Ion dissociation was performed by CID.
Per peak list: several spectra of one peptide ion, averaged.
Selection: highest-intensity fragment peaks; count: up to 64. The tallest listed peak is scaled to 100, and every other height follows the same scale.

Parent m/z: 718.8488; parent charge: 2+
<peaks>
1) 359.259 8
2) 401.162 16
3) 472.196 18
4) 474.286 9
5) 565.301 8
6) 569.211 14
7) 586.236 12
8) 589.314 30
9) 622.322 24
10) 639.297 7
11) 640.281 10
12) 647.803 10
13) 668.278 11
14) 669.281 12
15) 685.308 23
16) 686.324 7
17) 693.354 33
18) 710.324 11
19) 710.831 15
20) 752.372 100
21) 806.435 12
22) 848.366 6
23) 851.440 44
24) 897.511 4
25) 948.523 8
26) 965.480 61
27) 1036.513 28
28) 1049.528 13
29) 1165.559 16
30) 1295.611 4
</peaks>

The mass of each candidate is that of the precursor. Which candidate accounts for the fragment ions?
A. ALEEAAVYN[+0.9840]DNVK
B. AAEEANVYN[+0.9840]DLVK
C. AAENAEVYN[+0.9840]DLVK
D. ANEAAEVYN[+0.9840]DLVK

Answer: B

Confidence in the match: near certain, 99%
Identified fragments:
  359.259 y3
  474.286 y4
  589.314 y5
  752.372 y6
  851.440 y7
  965.480 y8
  1036.513 y9
  1165.559 y10
  647.803 y11(2+)
  401.162 b4
  472.196 b5
  586.236 b6
  685.308 b7
  848.366 b8
  639.297 y11-NH3(2+)
  569.211 b6-NH3
  668.278 b7-NH3
  710.324 parent-NH3(2+)
  710.831 parent-NH3(2+) M+1